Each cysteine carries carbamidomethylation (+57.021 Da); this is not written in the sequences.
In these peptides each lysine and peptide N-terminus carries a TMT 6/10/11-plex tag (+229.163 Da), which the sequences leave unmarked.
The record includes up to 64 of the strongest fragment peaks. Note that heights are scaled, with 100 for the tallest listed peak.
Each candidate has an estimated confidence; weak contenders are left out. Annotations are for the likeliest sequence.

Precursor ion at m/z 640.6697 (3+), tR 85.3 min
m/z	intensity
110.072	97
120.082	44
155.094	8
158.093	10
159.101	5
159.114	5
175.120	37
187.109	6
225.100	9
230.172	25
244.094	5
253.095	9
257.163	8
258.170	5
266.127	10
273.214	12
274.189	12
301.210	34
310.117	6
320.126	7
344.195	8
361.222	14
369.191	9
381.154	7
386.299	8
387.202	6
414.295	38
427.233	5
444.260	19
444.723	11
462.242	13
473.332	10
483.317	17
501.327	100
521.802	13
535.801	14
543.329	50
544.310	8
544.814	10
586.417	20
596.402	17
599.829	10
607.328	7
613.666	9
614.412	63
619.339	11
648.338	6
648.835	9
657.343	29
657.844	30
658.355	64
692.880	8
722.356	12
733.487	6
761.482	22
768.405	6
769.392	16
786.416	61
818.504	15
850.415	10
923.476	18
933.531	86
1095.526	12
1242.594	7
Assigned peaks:
  175.120 y1 +R
  274.189 y2 +V
  361.222 y3 +S
  607.328 y5 +VM(ox)
  722.356 y6 +D
  850.415 y7 +Q
  301.210 b1 +A
  414.295 b2 +L
  501.327 b3 +S
  614.412 b4 +I
  761.482 b5 +F
  818.504 b6 +G
  933.531 b7 +D
  535.801 b8(2+) +H
  599.829 b9(2+) +Q
  657.343 b10(2+) +D
  158.093 y1-17
  257.163 y2-17
  344.195 y3-17
  444.260 y4-64
  543.329 y5-64
  658.355 y6-64
  786.416 y7-64
  923.476 y8-64
  1095.526 y10-64
  1242.594 y11-64
  483.317 b3-18
  596.402 b4-18
  648.338 b10-18(2+)
  648.835 b10-17(2+)
  273.214 a1
  386.299 a2
  473.332 a3
  586.417 a4
  733.487 a5
  619.339 parent-64(3+)
  159.114 int SV-28
  187.109 int SV
  225.100 int DH-28
  244.094 int QD
  253.095 int DH
  266.127 int HQ
  310.117 int GDH
  320.126 int FGD
  381.154 int DHQ
  110.072 imm. H
  120.082 imm. F
  230.172 intact tag
  657.844 b10(2+) M+1
Candidate peptides:
1) ALSIFGDHQDVM(ox)SVR 0.99
Mods: oxidation on M12; Calculated mass: 1918.9774 Da; Mass error: +5.1 ppm; Matched intensity: 90%; Bond coverage: 13 of 14; Organism: Desulfitobacterium hafniense; Observed mass: 1918.987 Da; Peptide ends: one end was not made by the enzyme

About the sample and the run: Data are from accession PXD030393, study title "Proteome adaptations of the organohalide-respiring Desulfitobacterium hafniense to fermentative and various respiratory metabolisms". The sample was taken from Desulfitobacterium hafniense DCB-2. The protease here was trypsin. Setup: Orbitrap Fusion Lumos, HCD.